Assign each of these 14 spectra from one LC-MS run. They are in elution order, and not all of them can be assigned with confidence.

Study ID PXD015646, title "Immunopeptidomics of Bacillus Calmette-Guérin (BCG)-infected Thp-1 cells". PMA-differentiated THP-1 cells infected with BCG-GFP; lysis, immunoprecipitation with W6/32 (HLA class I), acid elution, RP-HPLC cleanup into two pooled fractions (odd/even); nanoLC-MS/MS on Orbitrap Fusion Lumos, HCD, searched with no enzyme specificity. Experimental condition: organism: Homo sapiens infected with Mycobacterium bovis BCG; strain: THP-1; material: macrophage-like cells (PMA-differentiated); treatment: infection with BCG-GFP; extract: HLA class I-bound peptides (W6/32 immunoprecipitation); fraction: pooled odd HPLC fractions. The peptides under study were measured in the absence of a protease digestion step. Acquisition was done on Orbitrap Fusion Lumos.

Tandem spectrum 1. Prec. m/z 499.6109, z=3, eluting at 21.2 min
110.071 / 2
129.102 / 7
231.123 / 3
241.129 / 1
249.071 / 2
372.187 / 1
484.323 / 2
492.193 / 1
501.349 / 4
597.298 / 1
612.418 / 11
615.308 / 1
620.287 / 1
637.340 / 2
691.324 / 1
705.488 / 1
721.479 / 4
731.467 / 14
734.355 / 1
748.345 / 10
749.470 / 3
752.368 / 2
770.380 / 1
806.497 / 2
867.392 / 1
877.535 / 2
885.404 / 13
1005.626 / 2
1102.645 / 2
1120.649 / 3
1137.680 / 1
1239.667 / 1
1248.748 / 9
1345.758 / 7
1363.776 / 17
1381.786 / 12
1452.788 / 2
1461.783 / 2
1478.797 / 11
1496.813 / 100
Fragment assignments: none made
Candidate sequences: unidentified

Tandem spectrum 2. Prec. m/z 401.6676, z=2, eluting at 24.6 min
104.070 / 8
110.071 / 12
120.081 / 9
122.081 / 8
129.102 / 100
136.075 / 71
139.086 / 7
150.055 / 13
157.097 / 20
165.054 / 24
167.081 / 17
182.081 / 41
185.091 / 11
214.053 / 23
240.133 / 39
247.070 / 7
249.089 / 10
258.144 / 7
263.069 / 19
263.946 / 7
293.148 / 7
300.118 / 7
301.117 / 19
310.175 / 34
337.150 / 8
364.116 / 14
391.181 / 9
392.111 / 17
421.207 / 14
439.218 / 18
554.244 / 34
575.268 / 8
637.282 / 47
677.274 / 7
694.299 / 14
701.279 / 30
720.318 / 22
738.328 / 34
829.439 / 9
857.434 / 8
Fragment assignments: none made
Candidate sequences: unassigned

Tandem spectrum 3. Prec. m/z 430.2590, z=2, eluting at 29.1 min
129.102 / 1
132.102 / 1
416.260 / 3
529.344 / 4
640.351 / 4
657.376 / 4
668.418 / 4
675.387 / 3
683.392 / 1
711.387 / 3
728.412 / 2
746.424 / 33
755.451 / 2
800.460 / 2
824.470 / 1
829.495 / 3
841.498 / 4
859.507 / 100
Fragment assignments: 132.10 y1, 416.26 y4, 529.34 y5, 640.35 b6-NH3, 657.38 b6, 668.42 y6-NH3, 711.39 b7-NH3, 728.41 b7, 755.45 y7-NH3, 859.51 p
Candidate sequences:
* SSRLGRAL (fairly high, 90%)
Elemental formula: C35H66N14O11
Intensity explained: 72%
Backbone bonds with an ion: 4 of 7
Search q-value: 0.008

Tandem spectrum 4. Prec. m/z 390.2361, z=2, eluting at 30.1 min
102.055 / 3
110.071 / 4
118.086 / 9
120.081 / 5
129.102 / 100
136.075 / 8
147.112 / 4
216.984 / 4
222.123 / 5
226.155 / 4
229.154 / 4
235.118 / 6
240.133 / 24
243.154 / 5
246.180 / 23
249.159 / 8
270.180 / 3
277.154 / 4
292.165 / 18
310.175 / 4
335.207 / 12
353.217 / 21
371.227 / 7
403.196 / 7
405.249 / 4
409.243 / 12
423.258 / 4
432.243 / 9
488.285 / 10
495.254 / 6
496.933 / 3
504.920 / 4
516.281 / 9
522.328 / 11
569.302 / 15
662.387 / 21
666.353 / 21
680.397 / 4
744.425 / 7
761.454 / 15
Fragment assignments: none made
Candidate sequences: not identified

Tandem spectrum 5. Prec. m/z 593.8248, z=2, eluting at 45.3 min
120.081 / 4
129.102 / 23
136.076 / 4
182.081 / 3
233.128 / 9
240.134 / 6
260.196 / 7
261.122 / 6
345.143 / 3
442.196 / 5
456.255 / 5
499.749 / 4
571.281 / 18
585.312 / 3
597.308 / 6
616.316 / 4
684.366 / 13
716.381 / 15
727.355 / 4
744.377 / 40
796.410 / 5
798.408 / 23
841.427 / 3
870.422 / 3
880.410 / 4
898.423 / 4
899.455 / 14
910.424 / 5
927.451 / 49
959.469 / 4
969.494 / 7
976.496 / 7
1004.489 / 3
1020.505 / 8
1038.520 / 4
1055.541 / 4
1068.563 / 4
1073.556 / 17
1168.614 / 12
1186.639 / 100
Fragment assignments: 260.20 y2, 456.26 b4, 571.28 b5, 585.31 p-NH3²⁺, 684.37 b6, 798.41 b7, 899.46 a8, 910.42 b8-NH3, 927.45 b8, 1038.52 b9-NH3, 1055.54 b9, 1186.64 p
Candidate sequences:
* RLADDLNEKI (high, 98%)
Elemental formula: C50H87N15O18
Intensity explained: 53%
Backbone bonds with an ion: 6 of 9
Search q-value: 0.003

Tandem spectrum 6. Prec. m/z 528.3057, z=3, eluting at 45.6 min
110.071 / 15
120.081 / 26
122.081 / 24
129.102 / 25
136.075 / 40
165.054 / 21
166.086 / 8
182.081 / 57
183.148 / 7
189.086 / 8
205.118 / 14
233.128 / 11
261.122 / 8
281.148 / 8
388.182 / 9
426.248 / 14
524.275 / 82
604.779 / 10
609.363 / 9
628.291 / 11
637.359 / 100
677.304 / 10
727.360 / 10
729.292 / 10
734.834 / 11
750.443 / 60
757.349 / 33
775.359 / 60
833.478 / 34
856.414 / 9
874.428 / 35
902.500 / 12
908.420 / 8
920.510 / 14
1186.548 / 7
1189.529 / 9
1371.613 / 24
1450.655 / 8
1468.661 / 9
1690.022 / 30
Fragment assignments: none made
Candidate sequences: no reliable match

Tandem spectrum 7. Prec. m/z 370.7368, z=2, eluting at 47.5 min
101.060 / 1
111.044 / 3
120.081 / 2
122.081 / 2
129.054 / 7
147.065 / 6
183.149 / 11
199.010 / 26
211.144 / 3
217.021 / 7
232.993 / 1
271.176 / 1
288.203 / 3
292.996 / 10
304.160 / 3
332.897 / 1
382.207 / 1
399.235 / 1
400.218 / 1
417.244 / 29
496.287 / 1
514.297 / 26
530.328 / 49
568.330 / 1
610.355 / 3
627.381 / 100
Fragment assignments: none made
Candidate sequences: unidentified

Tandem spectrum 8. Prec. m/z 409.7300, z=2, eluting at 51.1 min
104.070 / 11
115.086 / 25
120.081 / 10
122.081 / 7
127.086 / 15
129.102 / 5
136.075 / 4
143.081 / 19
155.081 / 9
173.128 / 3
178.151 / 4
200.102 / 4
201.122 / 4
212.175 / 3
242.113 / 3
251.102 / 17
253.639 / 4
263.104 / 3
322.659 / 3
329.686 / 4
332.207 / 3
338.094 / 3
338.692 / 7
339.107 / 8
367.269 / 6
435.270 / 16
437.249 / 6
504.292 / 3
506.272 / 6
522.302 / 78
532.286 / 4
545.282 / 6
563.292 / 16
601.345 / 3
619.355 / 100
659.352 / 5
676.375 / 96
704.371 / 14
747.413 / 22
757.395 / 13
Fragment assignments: 115.09 a2, 120.08 F immonium, 127.09 int GP-CO, 143.08 b2, 155.08 int GP, 200.10 b3, 242.11 int GPS, 329.69 y6-H2O²⁺, 338.69 y6²⁺, 435.27 y3, 504.29 y4-H2O, 522.30 y4, 601.35 y5-H2O, 619.36 y5, 659.35 y6-NH3, 676.38 y6, 747.41 y7
Candidate sequences:
* AAGPSFRL (fairly high, 95%)
Elemental formula: C37H59N11O10
Intensity explained: 73%
Backbone bonds with an ion: 5 of 7
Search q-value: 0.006

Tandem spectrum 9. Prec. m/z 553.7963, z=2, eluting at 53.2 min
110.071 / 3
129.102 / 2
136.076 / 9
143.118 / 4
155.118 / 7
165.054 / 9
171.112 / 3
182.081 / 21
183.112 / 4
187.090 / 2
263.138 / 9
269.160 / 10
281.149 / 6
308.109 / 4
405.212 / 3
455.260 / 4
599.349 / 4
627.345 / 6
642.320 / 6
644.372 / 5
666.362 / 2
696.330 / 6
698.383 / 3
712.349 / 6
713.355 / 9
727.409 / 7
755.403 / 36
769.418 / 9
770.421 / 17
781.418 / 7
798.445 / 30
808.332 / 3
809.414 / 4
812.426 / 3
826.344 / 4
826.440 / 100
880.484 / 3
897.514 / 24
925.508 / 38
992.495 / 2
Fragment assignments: none made
Candidate sequences: none found

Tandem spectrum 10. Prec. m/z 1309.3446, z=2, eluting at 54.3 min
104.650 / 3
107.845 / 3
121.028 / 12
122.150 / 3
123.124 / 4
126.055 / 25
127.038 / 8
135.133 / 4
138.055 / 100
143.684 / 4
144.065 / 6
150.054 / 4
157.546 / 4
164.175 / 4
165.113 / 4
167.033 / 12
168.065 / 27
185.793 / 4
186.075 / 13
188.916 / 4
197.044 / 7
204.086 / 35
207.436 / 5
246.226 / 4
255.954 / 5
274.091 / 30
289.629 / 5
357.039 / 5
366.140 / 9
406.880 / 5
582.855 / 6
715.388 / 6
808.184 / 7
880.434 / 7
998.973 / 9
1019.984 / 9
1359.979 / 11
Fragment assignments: none made
Candidate sequences: no confident match

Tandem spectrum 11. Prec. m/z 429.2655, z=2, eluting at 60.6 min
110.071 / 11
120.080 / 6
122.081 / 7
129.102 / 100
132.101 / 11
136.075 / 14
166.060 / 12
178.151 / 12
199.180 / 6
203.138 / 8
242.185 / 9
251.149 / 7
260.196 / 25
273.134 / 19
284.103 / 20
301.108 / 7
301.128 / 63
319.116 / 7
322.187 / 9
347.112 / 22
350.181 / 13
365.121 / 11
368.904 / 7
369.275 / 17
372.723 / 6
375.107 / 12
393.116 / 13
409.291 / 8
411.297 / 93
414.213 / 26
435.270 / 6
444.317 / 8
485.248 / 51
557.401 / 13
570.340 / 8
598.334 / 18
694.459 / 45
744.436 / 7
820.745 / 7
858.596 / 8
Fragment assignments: none made
Candidate sequences: no reliable match

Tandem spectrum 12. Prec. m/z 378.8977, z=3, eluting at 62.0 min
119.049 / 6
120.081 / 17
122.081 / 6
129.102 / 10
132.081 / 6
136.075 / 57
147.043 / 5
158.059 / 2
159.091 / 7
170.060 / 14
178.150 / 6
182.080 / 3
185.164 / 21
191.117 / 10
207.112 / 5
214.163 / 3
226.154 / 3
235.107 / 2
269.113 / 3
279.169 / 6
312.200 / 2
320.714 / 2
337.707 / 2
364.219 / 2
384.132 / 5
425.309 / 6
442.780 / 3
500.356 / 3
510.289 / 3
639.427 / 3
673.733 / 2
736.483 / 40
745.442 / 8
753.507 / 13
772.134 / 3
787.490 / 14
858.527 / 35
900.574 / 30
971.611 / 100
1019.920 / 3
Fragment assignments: 120.08 F immonium, 136.08 Y immonium, 207.11 a2, 235.11 b2, 500.36 y4, 639.43 y5-NH3, 736.48 y6-NH3, 753.51 y6, 900.57 y7, 971.61 y8
Candidate sequences:
* YAFPRVRII (fairly high, 90%)
Elemental formula: C55H87N15O11
Intensity explained: 57%
Backbone bonds with an ion: 4 of 8
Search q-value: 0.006

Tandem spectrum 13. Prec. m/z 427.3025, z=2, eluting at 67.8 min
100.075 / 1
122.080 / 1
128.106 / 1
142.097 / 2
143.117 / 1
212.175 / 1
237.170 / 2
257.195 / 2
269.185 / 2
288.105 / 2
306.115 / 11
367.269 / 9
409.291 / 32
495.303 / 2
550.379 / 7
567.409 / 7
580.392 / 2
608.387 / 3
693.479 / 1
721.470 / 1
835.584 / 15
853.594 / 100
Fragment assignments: none made
Candidate sequences: none found

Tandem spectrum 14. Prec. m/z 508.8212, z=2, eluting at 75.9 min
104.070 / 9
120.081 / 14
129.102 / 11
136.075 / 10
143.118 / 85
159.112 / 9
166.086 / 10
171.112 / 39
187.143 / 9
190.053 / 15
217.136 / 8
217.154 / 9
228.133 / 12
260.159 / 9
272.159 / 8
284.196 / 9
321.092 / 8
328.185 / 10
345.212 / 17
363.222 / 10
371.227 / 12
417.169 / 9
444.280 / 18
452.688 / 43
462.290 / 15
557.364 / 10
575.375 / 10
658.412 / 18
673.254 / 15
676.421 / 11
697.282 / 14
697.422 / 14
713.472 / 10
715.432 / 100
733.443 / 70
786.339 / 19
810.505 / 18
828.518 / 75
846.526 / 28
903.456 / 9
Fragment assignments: none made
Candidate sequences: not identified